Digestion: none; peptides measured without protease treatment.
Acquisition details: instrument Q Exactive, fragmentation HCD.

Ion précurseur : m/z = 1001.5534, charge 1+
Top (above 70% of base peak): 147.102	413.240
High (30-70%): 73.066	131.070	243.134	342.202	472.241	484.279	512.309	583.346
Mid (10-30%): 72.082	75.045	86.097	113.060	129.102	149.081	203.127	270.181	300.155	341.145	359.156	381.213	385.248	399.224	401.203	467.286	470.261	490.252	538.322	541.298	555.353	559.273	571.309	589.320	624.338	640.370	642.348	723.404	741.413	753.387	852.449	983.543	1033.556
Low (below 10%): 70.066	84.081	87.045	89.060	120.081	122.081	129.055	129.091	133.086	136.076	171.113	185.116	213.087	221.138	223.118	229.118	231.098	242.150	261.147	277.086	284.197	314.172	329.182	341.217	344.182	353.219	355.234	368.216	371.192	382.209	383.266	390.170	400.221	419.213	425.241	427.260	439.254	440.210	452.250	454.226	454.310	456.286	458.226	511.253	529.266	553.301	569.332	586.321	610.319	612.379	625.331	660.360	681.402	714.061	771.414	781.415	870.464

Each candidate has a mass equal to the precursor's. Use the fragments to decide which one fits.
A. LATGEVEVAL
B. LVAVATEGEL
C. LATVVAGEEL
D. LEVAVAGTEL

It's D: LEVAVAGTEL. Tally of matched b and y ions: 3 for A, 7 for B, 6 for C and 13 for D.

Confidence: 99%
Peaks accounted for:
261.15 → y2
419.21 → y4
490.25 → y5
589.32 → y6
660.36 → y7
243.13 → b2
342.20 → b3
413.24 → b4
512.31 → b5
583.35 → b6
640.37 → b7
741.41 → b8
870.46 → b9
344.18 → y3-H2O
401.20 → y4-H2O
472.24 → y5-H2O
571.31 → y6-H2O
642.35 → y7-H2O
723.40 → b8-H2O
852.45 → b9-H2O
385.25 → a4
555.35 → a6
983.54 → p-H2O
242.15 → internal AVA
270.18 → internal VAV
300.16 → internal EVA
329.18 → internal VAGT
341.22 → internal VAVA
359.16 → internal AGTE
399.22 → internal EVAV
72.08 → V immonium
86.10 → L/I immonium